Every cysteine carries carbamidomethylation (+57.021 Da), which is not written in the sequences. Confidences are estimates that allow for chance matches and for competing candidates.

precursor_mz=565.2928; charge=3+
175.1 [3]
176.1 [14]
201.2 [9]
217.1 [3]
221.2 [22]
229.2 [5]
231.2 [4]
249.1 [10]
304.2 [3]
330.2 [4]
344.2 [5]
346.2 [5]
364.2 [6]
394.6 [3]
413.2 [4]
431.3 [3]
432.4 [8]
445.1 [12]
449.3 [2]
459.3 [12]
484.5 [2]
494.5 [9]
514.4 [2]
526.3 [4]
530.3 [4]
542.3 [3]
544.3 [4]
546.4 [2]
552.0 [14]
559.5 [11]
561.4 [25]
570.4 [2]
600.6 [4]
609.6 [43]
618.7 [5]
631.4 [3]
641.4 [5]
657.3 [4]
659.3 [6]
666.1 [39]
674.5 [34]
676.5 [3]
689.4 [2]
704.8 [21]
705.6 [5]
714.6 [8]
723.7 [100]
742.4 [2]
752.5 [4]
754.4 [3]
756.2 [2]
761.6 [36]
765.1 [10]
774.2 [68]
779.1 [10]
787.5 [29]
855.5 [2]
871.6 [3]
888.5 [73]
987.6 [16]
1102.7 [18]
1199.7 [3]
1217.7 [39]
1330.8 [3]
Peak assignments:
- 175.1: y1
- 221.2: a2
- 231.2: b2-H2O
- 249.1: b2
- 304.2: y2
- 346.2: b3-H2O
- 364.2: b3
- 432.4: y3
- 445.1: y7(2+)
- 449.3: a4
- 459.3: b4-H2O
- 494.5: y8(2+)
- 544.3: y4-NH3
- 552.0: y9(2+)
- 559.5: p-H2O(3+)
- 561.4: y4
- 609.6: y10(2+)
- 666.1: y11(2+)
- 674.5: y5
- 689.4: b6-H2O
- 714.6: y12-H2O(2+)
- 723.7: y12(2+)
- 765.1: y13-H2O(2+)
- 774.2: y13(2+)
- 787.5: y6
- 871.6: y7-NH3
- 888.5: y7
- 987.6: y8
- 1102.7: y9
- 1217.7: y10
- 1330.8: y11
Ranking:
#1 FTDIDDVTLIEKER (prob. 99%)
Monoisotopic mass: 1692.8570 Da
Mass error: -0.3 ppm
Cleavages seen: 13 of 13
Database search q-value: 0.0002

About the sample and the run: Cell pellet bead-beaten in RIPA buffer; proteins separated on 3-8% Tris-acetate gel, silver-stained, sliced by size range, reduced, alkylated, trypsin-digested in gel; nanoLC-MS/MS on Orbitrap Fusion Lumos. Sample conditions: run type: fraction series; organism: Candidatus Nanohaloarchaeum antarcticus with Halorubrum lacusprofundi (enrichment co-culture); material: cells (whole cell protein extract); extract: SDS-PAGE gel slice, in-gel trypsin digest; fraction: gel slice 52-95 kDa. Proteolysis: trypsin. What were the spectra measured on? Orbitrap Fusion Lumos. Low-resolution MS/MS; allow 0.5 m/z on fragment masses.